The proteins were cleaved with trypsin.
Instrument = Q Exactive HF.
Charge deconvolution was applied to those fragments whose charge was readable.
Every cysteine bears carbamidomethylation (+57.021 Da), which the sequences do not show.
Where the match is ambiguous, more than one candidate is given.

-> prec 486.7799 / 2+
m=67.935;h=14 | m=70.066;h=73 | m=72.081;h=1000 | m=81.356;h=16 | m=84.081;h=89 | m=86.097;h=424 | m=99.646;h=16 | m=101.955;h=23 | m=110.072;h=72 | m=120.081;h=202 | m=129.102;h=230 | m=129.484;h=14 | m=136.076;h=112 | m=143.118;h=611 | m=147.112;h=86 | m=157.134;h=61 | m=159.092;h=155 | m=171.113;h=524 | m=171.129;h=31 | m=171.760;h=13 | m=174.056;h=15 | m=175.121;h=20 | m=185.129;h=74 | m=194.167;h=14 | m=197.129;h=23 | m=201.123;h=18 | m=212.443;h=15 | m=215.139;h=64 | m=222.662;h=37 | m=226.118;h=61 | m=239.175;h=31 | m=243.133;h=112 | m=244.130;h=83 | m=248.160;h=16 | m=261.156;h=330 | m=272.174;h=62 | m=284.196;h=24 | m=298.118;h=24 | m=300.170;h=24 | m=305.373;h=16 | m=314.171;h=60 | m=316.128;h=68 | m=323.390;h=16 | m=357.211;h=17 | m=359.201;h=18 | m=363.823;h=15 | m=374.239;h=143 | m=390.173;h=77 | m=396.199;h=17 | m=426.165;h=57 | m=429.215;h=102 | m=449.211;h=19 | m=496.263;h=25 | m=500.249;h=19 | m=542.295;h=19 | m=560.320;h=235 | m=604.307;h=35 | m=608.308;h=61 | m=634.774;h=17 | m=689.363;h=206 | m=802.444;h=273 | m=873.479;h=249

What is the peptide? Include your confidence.
VALEWLNK (high, 99%)

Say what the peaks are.
147.11 y1+ | 261.16 y2+ | 374.24 y3+ | 560.32 y4+ | 689.36 y5+ | 802.44 y6+ | 873.48 y7+ | 171.11 b2+ | 284.20 b3+ | 129.10 y1-H2O+ | 244.13 y2-NH3+ | 357.21 y3-NH3+ | 143.12 a2+ | 157.13 int(AL-CO) | 185.13 int(AL) | 215.14 int(LE-CO) | 243.13 int(LE) | 272.17 int(WL-CO) | 298.12 int(EW-H2O) | 300.17 int(WL) | 314.17 int(ALE) | 316.13 int(EW) | 429.22 int(LEW) | 500.25 int(ALEW) | 542.30 int(LEWL) | 72.08 immonium V | 84.08 immonium K-NH3 | 86.10 immonium L/I | 159.09 immonium W